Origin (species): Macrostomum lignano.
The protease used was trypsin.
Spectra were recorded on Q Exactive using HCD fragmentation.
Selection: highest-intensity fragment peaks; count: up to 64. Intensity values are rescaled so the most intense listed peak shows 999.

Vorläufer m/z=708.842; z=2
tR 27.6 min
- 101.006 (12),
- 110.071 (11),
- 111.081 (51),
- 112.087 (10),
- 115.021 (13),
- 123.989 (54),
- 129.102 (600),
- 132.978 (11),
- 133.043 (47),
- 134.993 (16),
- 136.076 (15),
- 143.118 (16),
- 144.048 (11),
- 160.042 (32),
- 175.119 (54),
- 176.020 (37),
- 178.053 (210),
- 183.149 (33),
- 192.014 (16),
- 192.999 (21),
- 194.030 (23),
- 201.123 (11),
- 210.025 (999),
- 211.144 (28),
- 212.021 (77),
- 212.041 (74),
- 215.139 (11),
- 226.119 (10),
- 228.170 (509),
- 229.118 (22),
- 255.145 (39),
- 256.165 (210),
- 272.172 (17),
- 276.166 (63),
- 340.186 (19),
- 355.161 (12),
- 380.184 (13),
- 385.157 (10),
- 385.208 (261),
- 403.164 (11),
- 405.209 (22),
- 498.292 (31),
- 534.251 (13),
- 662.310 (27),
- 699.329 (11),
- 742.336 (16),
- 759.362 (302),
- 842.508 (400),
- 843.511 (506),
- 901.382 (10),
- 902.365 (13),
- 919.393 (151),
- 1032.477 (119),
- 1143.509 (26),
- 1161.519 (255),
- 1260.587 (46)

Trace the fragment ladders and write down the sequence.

The neutral mass calculated from the precursor m/z 708.842 and charge 2+ is 1415.669 Da.

y-ion series, C-terminus onward, starting at 19.018 (water plus a proton):
y1 175.119: +156.101 = R
y2 276.166: +101.047 = T
y3 405.209: +129.043 = E
y4 534.251: +129.042 = E
y? 662.310: +128.059 = a gap (could be Q, or A + G, in either order)
y? 759.362: +97.052 = P
y? 919.393: +160.031 = C(+57.02)
y? 1032.477: +113.084 = L/I
y? 1161.519: +129.042 = E
y? 1260.587: +99.068 = V
From the last y ion to the whole peptide (MH+): 156.09 = V with the terminal +57.02

b series, reading in from the N-terminus, initial value a proton (1.007):
b2 256.165: +255.158 = a gap (could be R + V, in either order)
b3 385.208: +129.043 = E
b4 498.292: +113.084 = L/I

These singly charged ions give only part of the sequence: [Carbamidomethyl]-VVELC[Carbamidomethyl]P{128.059}EETR. Mass does not tell L from I, so L stands for either.

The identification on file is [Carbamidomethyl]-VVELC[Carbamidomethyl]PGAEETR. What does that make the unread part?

- GA: calculated 128.059, observed 128.059
The peptide's calculated mass is 1415.671 Da.

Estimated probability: 85%
Peak annotations: 175.119: y1 | 276.166: y2 | 405.209: y3 | 534.251: y4 | 662.310: y6 | 759.362: y7 | 380.184: y7++ | 919.393: y8 | 1032.477: y9 | 1161.519: y10 | 1260.587: y11 | 256.165: b2 | 385.208: b3 | 498.292: b4 | 742.336: y7-NH3 | 901.382: y8-H2O | 902.365: y8-NH3 | 1143.509: y10-H2O | 129.102: a1 | 228.170: a2 | 201.123: internal VE-CO | 226.119: internal PGA | 229.118: internal VE | 355.161: internal PGAE | 403.164: internal ELC[Carbamidomethyl] | 112.087: imm(R-NH3) | 133.043: imm(C(cam))